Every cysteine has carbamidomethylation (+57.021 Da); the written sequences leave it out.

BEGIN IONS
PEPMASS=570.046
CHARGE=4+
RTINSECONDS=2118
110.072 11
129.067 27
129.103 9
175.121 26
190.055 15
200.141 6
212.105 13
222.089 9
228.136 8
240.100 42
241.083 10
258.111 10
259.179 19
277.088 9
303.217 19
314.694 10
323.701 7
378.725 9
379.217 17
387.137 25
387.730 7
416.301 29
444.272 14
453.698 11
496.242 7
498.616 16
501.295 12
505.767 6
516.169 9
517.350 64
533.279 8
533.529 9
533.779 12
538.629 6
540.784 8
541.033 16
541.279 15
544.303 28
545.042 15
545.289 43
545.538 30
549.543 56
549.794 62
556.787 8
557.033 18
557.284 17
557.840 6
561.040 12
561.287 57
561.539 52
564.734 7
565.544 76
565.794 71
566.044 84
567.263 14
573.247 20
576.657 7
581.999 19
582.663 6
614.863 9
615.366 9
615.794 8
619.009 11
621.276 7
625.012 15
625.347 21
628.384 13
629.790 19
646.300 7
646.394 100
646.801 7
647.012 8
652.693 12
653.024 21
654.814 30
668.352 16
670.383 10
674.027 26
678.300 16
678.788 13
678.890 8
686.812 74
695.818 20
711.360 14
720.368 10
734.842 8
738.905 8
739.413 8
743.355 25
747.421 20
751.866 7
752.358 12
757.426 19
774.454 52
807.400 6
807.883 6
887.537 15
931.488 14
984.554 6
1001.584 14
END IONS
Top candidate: EQM[+15.9949]ELHHQNLNLQETLKR [99%]
PTMs: oxidation on M3
Formula: C95H157N31O32S
Monoisotopic mass: 2276.1332 Da
Bonds covered: 16 of 17
Protein: Oxidized low-density lipoprotein receptor 1 (OLR1, P78380)
Location: 119-136
Organism: Homo sapiens
Precursor neutral mass: 2276.155 Da
Ion assignments: 110.072 imm. H, 175.121 y1, 200.141 y3-NH3++, 228.136 int. NL, 240.100 b2-H2O, 241.083 b2-NH3, 258.111 b2, 259.179 y4++, 277.088 int. M[+15.9949]E, 303.217 y2, 314.694 y5-H2O++, 323.701 y5++, 378.725 y6-H2O++, 379.217 y6-NH3++, 387.137 b3-H2O, 387.730 y6++, 416.301 y3, 444.272 y7++, 498.616 y12+++, 501.295 y8++, 505.767 y16++++, 517.350 y4, 544.303 y13+++, 557.840 y9++, 565.544 prec-H2O++++, 565.794 prec-NH3++++, 566.044 prec-NH3++++ M+1, 573.247 b9-H2O++, 581.999 y14+++, 614.863 y10++, 615.366 y10++ M+1, 625.012 y15+++, 625.347 y15+++ M+1, 628.384 y5-H2O, 629.790 b10-H2O++, 646.394 y5, 674.027 y16+++, 678.890 y11++, 686.812 b11-H2O++, 695.818 b11++, 738.905 y12-NH3++, 743.355 b12-H2O++, 747.421 y12++, 752.358 b12++, 757.426 y6-NH3, 774.454 y6, 807.883 b13-NH3++, 887.537 y7, 984.554 y8-NH3, 1001.584 y8

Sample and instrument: Species of origin: Homo sapiens. The protein sample was treated with trypsin for digestion. Tandem mass spectra were obtained by HCD.